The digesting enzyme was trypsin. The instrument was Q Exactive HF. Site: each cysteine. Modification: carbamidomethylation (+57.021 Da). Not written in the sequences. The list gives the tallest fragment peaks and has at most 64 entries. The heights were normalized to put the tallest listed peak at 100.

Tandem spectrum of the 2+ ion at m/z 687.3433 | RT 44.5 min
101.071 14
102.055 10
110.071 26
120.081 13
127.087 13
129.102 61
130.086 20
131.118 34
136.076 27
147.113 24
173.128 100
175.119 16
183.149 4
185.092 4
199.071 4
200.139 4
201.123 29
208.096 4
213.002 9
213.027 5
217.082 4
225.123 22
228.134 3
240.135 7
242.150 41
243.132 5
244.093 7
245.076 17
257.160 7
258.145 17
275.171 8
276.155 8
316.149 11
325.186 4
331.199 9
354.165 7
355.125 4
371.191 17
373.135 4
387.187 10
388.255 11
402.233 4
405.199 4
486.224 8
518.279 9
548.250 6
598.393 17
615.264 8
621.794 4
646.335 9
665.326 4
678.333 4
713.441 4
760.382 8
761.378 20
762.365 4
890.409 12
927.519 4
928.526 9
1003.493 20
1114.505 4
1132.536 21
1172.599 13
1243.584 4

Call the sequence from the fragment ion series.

From precursor m/z 687.3433 and charge 2+, the neutral mass comes to 1372.672 Da.

y ions in order from the C-terminus, measured from water plus a proton (19.018):
y1 147.113: +128.095 = K
y2 276.155: +129.042 = E
y3 405.199: +129.044 = E
y4 518.279: +113.080 = L/I
y5 646.335: +128.056 = Q
y7 890.409: +244.074 = tentatively D + E, or M(+15.99) + P, order unknown
y8 1003.493: +113.084 = L/I
y9 1132.536: +129.043 = E
What is left from the last y ion to MH+: 241.14 = tentatively L/I + Q, order unknown

b ions read from the N-terminal end; the starting point is a proton (1.007):
b2 242.150: +241.143 = tentatively L/I + Q, order unknown
b3 371.191: +129.041 = E

So far the sequence reads {241.143}EL{244.074}QLEEK, with masses in place of the unread parts. Read L as L or I.

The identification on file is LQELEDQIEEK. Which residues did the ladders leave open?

Gap 241.143 -> LQ (241.143)
Gap 244.074 -> ED (244.070)
The peptide's calculated mass is 1372.672 Da.

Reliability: confident
Labelled peaks:
m/z 129.10: y1-H2O
m/z 242.15: b2
m/z 147.11: y1
m/z 225.12: b2-NH3
m/z 1132.54: y9
m/z 1003.49: y8
m/z 130.09: y1-NH3
m/z 258.15: y2-H2O
m/z 371.19: b3
m/z 101.07: Q immonium
m/z 890.41: y7
m/z 387.19: y3-H2O
m/z 102.06: E immonium
m/z 518.28: y4
m/z 646.34: y5
m/z 276.16: y2
m/z 354.17: b3-NH3
m/z 405.20: y3
m/z 373.14: internal-EDQ
m/z 621.79: y10-H2O^2
m/z 678.33: parent-H2O^2
m/z 355.13: internal-EDQ-H2O